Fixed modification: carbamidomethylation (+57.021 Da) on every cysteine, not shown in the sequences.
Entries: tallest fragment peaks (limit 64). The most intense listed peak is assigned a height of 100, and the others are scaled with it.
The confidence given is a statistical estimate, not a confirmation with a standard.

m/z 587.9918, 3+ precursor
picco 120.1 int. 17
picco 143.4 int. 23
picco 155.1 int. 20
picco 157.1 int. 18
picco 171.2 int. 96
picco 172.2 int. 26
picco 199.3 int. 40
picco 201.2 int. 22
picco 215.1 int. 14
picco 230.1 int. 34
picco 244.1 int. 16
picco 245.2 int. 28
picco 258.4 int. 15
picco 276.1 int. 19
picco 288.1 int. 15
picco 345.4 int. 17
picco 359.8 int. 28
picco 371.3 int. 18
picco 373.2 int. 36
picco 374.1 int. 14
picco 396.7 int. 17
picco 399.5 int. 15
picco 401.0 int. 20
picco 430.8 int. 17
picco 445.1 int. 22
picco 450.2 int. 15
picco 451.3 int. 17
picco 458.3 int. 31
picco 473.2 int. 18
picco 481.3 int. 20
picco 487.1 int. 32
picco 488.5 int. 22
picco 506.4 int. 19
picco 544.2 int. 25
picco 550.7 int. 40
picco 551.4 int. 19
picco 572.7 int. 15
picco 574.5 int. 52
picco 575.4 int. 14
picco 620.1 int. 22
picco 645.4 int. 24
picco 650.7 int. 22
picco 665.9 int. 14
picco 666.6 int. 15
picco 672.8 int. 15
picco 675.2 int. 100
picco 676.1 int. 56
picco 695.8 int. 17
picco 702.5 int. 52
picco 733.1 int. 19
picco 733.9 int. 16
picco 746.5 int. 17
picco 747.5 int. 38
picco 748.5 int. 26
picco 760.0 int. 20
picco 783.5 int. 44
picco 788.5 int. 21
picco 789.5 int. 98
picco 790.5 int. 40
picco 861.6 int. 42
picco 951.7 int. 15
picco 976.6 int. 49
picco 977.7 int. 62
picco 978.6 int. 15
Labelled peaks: y5 574.5, y6 +A 645.4, y7 +G 702.5, y8 +S 789.5, y11++ +ALL 544.2, b8 747.5, b9++ +L 430.8, b5-H2O 458.3, y4 or b10++ 487.1, y5 isotope 575.4, y8 isotope 790.5
Proposed peptide: AHPAVAEALLSGASAQLR
Confidence in the match: confident, 99%
Molecular formula: C76H128N24O24 | Theoretical neutral mass: 1760.9533 Da | Share of listed intensity explained: 23% | Bond coverage: 7 of 17 | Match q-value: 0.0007 | Protein match: Oxidoreductase, FAD-binding subunit putative molybdopterin oxidoreductase, xanthine dehydrogenase family (TK0001_2970, A0A2N9AQK4) | Protein positions: 87-104 | Taxon: Methylorubrum extorquens | Order not fixed by the main ion series: A1-E7, S14-R18

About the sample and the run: In terms of species, the sample is from Methylorubrum extorquens PA1. Conditions of this sample: strain: PA1; material: bacterial cells. Protein digestion was performed with trypsin. Precursors were fragmented using HCD; instrument: Orbitrap Fusion. Low-resolution MS/MS; allow 0.5 m/z on fragment masses.